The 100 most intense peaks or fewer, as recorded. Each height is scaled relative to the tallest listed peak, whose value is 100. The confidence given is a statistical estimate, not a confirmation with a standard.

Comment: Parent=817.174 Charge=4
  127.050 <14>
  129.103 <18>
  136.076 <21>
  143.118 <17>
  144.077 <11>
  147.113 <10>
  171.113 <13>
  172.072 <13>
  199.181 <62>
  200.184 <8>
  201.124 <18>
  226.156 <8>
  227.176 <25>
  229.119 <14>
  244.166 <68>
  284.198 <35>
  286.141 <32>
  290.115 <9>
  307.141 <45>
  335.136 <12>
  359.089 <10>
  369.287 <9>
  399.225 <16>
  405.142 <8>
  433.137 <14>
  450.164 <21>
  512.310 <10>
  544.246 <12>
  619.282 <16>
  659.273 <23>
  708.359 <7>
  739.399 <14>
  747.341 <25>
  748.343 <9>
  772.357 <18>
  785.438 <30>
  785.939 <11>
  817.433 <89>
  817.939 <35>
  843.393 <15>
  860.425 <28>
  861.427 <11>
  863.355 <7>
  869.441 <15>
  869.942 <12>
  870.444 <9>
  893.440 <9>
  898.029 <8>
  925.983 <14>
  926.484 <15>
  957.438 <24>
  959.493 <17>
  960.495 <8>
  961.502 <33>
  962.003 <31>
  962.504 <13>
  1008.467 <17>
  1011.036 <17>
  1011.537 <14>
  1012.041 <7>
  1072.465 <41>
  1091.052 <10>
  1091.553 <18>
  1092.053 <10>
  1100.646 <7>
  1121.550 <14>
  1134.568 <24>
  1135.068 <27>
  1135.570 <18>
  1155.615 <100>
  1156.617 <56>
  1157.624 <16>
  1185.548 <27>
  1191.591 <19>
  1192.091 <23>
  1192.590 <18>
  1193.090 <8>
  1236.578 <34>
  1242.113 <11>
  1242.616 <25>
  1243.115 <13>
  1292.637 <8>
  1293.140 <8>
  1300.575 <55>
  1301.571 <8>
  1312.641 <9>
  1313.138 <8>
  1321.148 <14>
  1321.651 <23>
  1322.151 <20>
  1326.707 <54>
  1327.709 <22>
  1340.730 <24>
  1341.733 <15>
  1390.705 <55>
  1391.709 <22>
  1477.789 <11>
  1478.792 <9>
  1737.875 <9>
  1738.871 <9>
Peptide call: IIGIDLGTTNSC(cam)VAIMEHGKPVVIQNSEGGR (prob. 99%)
Elemental formula: C138H233N41O46S2; Calculated mass: 3264.6595 Da; Intensity explained: 56%
What each peak is:
m/z 143.118: int(IG-CO)
m/z 171.113: int(IG)
m/z 199.181: a2
m/z 200.184: a2 13C
m/z 201.124: int(ID-CO)
m/z 226.156: int(KP)
m/z 227.176: b2
m/z 229.119: int(ID)
m/z 284.198: b3
m/z 286.141: int(GID)
m/z 399.225: int(IGID)
m/z 512.310: b5
m/z 619.282: y6
m/z 739.399: y14++
m/z 747.341: y7
m/z 748.343: y7 13C
m/z 843.393: y8-NH3
m/z 860.425: y8
m/z 861.427: y8 13C
m/z 869.441: y16++
m/z 869.942: y16++ 13C
m/z 870.444: y16++ 13C2
m/z 925.983: y17++
m/z 926.484: y17++ 13C
m/z 959.493: y9
m/z 960.495: y9 13C
m/z 961.502: y18++
m/z 962.003: y18++ 13C
m/z 962.504: y18++ 13C2
m/z 1011.036: y19++
m/z 1011.537: y19++ 13C
m/z 1012.041: y19++ 13C2
m/z 1091.052: y20++
m/z 1091.553: y20++ 13C
m/z 1092.053: y20++ 13C2
m/z 1134.568: y21++
m/z 1135.068: y21++ 13C
m/z 1135.570: y21++ 13C2
m/z 1155.615: y11
m/z 1156.617: y11 13C
m/z 1157.624: y11 13C2
m/z 1191.591: y22++
m/z 1192.091: y22++ 13C
m/z 1192.590: y22++ 13C2
m/z 1193.090: y22++ 13C3
m/z 1242.113: y23++
m/z 1242.616: y23++ 13C
m/z 1243.115: y23++ 13C2
m/z 1292.637: y24++
m/z 1293.140: y24++ 13C
m/z 1312.641: y25-NH3++
m/z 1313.138: y25-NH3++ 13C
m/z 1321.148: y25++
m/z 1321.651: y25++ 13C
m/z 1322.151: y25++ 13C2
m/z 1340.730: y13
m/z 1341.733: y13 13C
m/z 1477.789: y14
m/z 1478.792: y14 13C
m/z 1737.875: y16
m/z 1738.871: y16 13C

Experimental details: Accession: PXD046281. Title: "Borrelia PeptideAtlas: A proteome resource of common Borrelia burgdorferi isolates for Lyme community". Source organism: Borreliella burgdorferi. Sample conditions: run type: fraction series; strain: B31-5A4; extract: total proteome, high pH reversed-phase fractionation; fraction: fraction 10.